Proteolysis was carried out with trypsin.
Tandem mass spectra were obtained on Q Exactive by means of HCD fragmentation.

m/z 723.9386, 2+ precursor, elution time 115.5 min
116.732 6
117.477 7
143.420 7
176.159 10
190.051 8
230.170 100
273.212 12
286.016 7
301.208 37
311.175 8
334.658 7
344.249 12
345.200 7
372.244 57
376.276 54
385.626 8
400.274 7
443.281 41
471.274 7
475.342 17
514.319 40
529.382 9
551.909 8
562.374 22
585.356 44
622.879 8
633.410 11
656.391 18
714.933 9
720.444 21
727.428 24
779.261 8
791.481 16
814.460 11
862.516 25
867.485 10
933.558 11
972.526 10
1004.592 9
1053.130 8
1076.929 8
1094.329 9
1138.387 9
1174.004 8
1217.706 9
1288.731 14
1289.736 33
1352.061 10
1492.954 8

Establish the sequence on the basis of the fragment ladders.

Since the precursor at m/z 723.9386 has charge 2+, its neutral mass is 1445.863 Da.

In the y series, reading runs from the C-terminus and begins at water plus a proton (19.018):
y1 376.276: +357.258 = K(+229.16)
y2 475.342: +99.066 = V
y3 562.374: +87.032 = S
y4 633.410: +71.036 = A
y5 720.444: +87.034 = S
y6 791.481: +71.037 = A
y7 862.516: +71.035 = A
y8 933.558: +71.042 = A
y9 1004.592: +71.034 = A
From the last y ion up to MH+: 442.28 = perhaps G + R, or N + V, after taking off the terminal +229.16 (order unknown)

b ions in order from the N-terminus, measured from a proton (1.007):
b1 301.208: +300.201 = A with the terminal +229.16
b2 372.244: +71.036 = A
b3 443.281: +71.037 = A
b4 514.319: +71.038 = A
b5 585.356: +71.037 = A
b6 656.391: +71.035 = A
b7 727.428: +71.037 = A
b8 814.460: +87.032 = S
b10 972.526: +158.066 = perhaps A + S, or G + T (order unknown)
End of the b ladder to MH+ - H2O: 456.33 = perhaps K(+229.16) + V (order unknown)

The match is (tmt)-AAAAAAASASVK(tmt) (calculated mass 1445.861 Da).

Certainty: secure
Fragment annotation:
- whole tag, 230.170
- b2, 372.244
- y1, 376.276
- b5, 585.356
- b3, 443.281
- b4, 514.319
- b1, 301.208
- y7, 862.516
- b7, 727.428
- y3, 562.374
- y5, 720.444
- b6, 656.391
- y2, 475.342
- y6, 791.481
- a1, 273.212
- a2, 344.249
- y4, 633.410
- b8, 814.460
- y8, 933.558
- b10, 972.526
- b9-H2O, 867.485
- y9, 1004.592
- precursor-H2O(2+), 714.933